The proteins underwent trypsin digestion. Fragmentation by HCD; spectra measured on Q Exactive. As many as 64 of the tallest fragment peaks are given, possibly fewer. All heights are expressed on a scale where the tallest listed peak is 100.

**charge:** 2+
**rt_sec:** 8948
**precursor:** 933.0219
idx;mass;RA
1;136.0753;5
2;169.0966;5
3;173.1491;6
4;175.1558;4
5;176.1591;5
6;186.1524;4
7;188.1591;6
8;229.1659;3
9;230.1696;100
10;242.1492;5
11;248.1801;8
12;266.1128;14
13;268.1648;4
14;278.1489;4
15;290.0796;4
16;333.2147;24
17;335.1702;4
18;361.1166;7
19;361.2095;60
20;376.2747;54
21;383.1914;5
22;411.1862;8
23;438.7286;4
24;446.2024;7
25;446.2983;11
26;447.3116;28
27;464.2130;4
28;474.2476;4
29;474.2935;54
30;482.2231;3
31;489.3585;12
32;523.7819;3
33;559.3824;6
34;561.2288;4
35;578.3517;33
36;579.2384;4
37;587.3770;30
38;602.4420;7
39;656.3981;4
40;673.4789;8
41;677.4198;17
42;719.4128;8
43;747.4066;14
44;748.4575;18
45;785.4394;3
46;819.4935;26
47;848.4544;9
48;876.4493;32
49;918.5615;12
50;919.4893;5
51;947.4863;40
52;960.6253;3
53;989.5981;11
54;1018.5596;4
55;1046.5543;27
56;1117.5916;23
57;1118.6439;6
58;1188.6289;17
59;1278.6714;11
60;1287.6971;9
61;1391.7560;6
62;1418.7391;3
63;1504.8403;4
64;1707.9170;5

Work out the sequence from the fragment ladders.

Charge 2+ and m/z 933.0219 put the neutral mass of the precursor at 1864.029 Da.

Reading the y ions from the C-terminus, with water plus a proton (19.018) as the start:
y1 376.2747: +357.2569 = K(+229.16)
y2 447.3116: +71.0369 = A
y3 578.3517: +131.0401 = M
y4 677.4198: +99.0681 = V
y5 748.4575: +71.0377 = A
y6 819.4935: +71.0360 = A
y7 918.5615: +99.0680 = V
y8 989.5981: +71.0366 = A
y9 1118.6439: +129.0458 = E
y10 1278.6714: +160.0275 = C(+57.02)
y11 1391.7560: +113.0846 = L/I
y12 1504.8403: +113.0843 = L/I
What is left from the last y ion to MH+: 360.20 = M with the terminal +229.16

Starting from a proton (1.007), the b series reads from the N-terminus:
b1 361.2095: +360.2022 = M with the terminal +229.16
b2 474.2935: +113.0840 = L/I
b3 587.3770: +113.0835 = L/I
b4 747.4066: +160.0296 = C(+57.02)
b5 876.4493: +129.0427 = E
b6 947.4863: +71.0370 = A
b7 1046.5543: +99.0680 = V
b8 1117.5916: +71.0373 = A
b9 1188.6289: +71.0373 = A
b10 1287.6971: +99.0682 = V
b11 1418.7391: +131.0420 = M
Last b -> MH+ - H2O (whole peptide): 428.29 = a gap, perhaps A + K(+229.16)

Matched peptide: (tmt)-MLLC(cam)EAVAAVMAK(tmt). Calculated mass: 1864.039 Da. The steps do not tell L from I, so the letters chosen there are not shown by the ladders.

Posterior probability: 0.99
Assignments: [(376.27, "y1"), (447.31, "y2"), (578.35, "y3"), (677.42, "y4"), (748.46, "y5"), (819.49, "y6"), (918.56, "y7"), (989.60, "y8"), (1118.64, "y9"), (1278.67, "y10"), (1391.76, "y11"), (1504.84, "y12"), (361.21, "b1"), (474.29, "b2"), (587.38, "b3"), (747.41, "b4"), (876.45, "b5"), (947.49, "b6"), (1046.55, "b7"), (1117.59, "b8"), (1188.63, "b9"), (1287.70, "b10"), (1418.74, "b11"), (333.21, "a1"), (446.30, "a2"), (559.38, "a3"), (719.41, "a4"), (848.45, "a5"), (919.49, "a6"), (1018.56, "a7"), (242.15, "internal-AVA"), (290.08, "internal-C(cam)E"), (361.12, "internal-C(cam)EA"), (230.17, "intact tag")]